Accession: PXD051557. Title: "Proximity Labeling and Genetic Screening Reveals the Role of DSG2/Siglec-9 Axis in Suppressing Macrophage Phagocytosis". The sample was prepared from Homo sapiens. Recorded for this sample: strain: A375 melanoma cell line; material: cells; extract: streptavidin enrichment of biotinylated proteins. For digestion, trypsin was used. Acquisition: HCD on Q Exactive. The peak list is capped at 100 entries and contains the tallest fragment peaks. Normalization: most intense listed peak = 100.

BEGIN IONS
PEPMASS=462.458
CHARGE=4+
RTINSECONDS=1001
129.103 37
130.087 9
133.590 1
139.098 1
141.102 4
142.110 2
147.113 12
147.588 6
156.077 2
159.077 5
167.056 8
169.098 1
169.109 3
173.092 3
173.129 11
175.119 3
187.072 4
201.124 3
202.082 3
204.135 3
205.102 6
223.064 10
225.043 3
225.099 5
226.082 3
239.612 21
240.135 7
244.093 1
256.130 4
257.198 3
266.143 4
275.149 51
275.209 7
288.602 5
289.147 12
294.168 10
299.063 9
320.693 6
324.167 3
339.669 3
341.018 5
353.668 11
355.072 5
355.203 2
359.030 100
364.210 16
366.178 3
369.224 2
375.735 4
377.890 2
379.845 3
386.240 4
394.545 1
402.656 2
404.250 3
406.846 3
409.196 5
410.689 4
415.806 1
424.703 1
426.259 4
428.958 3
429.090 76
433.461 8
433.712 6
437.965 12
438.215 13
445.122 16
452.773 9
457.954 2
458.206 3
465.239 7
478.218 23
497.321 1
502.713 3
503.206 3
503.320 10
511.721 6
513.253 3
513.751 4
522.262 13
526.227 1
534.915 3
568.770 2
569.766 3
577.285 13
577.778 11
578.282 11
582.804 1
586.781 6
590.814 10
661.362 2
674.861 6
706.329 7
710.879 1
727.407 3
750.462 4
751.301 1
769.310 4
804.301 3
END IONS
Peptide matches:
1. RHDS(+79.97)VENSDSHVEKK - 99%
Mods: phosphorylation on S4; Molecular formula: C71H116N25O31P; Bonds covered: 12 of 14; Precursor neutral mass: 1845.803 Da; Order taken from the database: R1-H2, S8-D9
Assignments: {"129.103": "y1-H2O", "130.087": "y1-NH3", "147.113": "y1", "147.588": "b2++", "205.102": "b3++", "239.612": "b4-H3PO4++", "257.198": "y2-H2O", "275.209": "y2", "288.602": "b4++", "289.147": "b5-H3PO4++", "294.168": "b2", "320.693": "y5++", "324.167": "SHV internal", "353.668": "b6-H3PO4++", "355.203": "y6-H2O++", "364.210": "y6++", "366.178": "HVE internal", "386.240": "y3-H2O", "402.656": "b6++", "404.250": "y3", "409.196": "b3", "410.689": "b7-H3PO4++", "437.965": "precursor-H3PO4++++", "438.215": "precursor-H3PO4++++ M+1", "457.954": "precursor-H2O++++", "458.206": "precursor-NH3++++", "465.239": "y8++", "478.218": "b4-H3PO4", "503.320": "y4", "511.721": "b9-H3PO4++", "513.253": "y9-H2O++", "513.751": "y9-NH3++", "522.262": "y9++", "577.285": "b5-H3PO4", "577.778": "y10-H2O++", "578.282": "y10-H2O++ M+1", "586.781": "y10++", "706.329": "b6-H3PO4", "727.407": "y6", "804.301": "b6"}